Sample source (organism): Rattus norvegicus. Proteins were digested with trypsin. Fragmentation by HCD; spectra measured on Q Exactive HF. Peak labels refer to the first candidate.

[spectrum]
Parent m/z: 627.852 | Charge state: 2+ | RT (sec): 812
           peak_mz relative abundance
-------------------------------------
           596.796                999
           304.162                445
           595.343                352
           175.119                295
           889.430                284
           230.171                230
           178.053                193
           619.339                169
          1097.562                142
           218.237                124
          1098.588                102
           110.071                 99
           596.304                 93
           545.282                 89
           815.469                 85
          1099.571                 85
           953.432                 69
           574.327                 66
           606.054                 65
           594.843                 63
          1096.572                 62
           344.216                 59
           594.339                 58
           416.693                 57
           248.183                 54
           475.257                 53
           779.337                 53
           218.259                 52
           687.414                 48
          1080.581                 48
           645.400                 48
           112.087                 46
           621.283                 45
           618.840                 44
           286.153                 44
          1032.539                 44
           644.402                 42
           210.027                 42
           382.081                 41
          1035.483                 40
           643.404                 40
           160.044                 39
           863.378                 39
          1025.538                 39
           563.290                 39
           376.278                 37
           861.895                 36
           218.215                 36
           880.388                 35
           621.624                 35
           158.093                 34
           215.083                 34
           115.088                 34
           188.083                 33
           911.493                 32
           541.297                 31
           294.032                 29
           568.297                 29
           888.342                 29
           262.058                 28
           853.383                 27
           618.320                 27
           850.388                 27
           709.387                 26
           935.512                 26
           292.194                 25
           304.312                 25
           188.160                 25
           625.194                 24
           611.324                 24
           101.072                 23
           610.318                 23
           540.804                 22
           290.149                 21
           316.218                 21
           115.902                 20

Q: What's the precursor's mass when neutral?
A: The expression (m/z − 1.00728) × 2 evaluates to 1253.689 Da.

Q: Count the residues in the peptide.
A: It has 8 residues.

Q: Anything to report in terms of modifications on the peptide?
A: Yes: a TMT 6/10/11-plex tag on the N-terminus.

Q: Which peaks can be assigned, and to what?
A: imm Q at 101.072, imm H at 110.071, imm R-NH3 at 112.087, y1-NH3 at 158.093, y1 at 175.119, whole tag at 230.171, y2-NH3 at 286.153, a1 at 316.218, b1 at 344.216, b2 at 475.257, b7²⁺ at 540.804, y4 at 568.297, b3 at 574.327, precursor-H2O²⁺ at 618.840, precursor-NH3²⁺ at 619.339, b4 at 687.414, b5 at 815.469, y7 at 911.493, b6-NH3 at 935.512, b7 at 1080.581

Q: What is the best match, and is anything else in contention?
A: [TMT6plex]-NMVIQHQR (good, 95%)

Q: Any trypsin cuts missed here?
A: Missed sites: 0.